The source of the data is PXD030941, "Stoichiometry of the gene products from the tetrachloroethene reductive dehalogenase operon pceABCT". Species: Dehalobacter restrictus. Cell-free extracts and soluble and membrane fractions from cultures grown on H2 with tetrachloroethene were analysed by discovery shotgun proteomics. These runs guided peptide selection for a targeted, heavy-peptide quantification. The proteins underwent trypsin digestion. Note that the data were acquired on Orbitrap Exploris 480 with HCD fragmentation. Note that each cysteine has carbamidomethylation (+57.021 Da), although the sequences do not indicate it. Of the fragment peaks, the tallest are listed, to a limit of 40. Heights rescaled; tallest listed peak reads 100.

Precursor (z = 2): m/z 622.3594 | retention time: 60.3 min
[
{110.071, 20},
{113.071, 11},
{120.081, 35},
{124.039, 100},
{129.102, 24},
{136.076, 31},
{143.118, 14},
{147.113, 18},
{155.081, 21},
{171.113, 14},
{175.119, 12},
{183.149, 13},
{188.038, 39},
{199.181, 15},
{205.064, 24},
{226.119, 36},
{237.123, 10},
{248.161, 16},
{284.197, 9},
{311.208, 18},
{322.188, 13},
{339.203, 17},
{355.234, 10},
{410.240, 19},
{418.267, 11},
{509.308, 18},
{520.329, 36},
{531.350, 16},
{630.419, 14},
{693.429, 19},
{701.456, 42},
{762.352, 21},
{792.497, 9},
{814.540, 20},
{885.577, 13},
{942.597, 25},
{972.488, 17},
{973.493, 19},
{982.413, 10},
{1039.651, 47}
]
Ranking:
- GM[Oxidation]PGAIAVLAVTK - confident
Mods: oxidation on M2 | Elemental formula: C55H98N14O16S | Protein: Fructose-1,6-bisphosphatase (glpX, A0A857DK55) | Measured neutral mass: 1242.704 Da | Order taken from the database: G1-M2, A10-V11
Matched peaks: y1-H2O+ (129.10); y1+ (147.11); b2+ (205.06); int. PGA (226.12); y2+ (248.16); int. IAV (284.20); int. PGAI (339.20); int. AIAV (355.23); int. PGAIA (410.24); y4+ (418.27); int. PGAIAV (509.31); y11++ (520.33); y5+ (531.35); y6+ (630.42); y7+ (701.46); y8+ (814.54); y9+ (885.58); y10+ (942.60); y11+ (1039.65)